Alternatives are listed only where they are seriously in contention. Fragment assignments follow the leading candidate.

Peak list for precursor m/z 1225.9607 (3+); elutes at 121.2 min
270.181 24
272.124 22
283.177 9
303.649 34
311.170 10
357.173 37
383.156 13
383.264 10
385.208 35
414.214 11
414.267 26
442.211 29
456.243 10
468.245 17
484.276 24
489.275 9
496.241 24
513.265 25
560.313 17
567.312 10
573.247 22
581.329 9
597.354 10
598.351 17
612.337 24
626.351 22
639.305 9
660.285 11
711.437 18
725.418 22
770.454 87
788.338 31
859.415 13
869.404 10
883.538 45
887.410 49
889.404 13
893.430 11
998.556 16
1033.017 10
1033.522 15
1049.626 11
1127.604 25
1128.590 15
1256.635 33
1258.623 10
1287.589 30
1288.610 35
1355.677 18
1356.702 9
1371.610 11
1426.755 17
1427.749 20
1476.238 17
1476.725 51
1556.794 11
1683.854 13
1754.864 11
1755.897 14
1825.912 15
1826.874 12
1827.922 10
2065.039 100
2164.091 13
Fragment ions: 489.275 is y3 +K(+57.02)ER | 560.313 is y4 +A | 770.454 is y6 +PI | 883.538 is y7 +I | 998.556 is y8 +D | 1127.604 is y9 +E | 1256.635 is y10 +E | 1426.755 is y12 +AV | 1683.854 is y14 +QE | 1754.864 is y15 +A | 1825.912 is y16 +A | 2065.039 is y19 +PAA | 1033.017 is y19(2+) | 2164.091 is y20 +V | 1476.238 is y29(2+) | 357.173 is b3 +IQD | 456.243 is b4 +V | 513.265 is b5 +G | 626.351 is b6 +L | 725.418 is b7 +V | 496.241 is b5-NH3 | 598.351 is a6 | 270.181 is internal VGL | 272.124 is internal DVG | 311.170 is internal PAAA | 385.208 is internal DVGL | 442.211 is internal PMGGV | 573.247 is internal PMGGVM | 1033.522 is y19(2+)+i | 1427.749 is y12+i
Likeliest peptide: IQDVGLVPMGGVMSGAVPAAAAQEAVEEDIPIAK(+57.02)ER, moderate, 70%

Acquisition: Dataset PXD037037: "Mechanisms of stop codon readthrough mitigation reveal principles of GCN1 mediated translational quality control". Species in the dataset: Caenorhabditis elegans and Homo sapiens. Protein digestion was performed with trypsin. Which instrument and fragmentation? Q Exactive HF and HCD.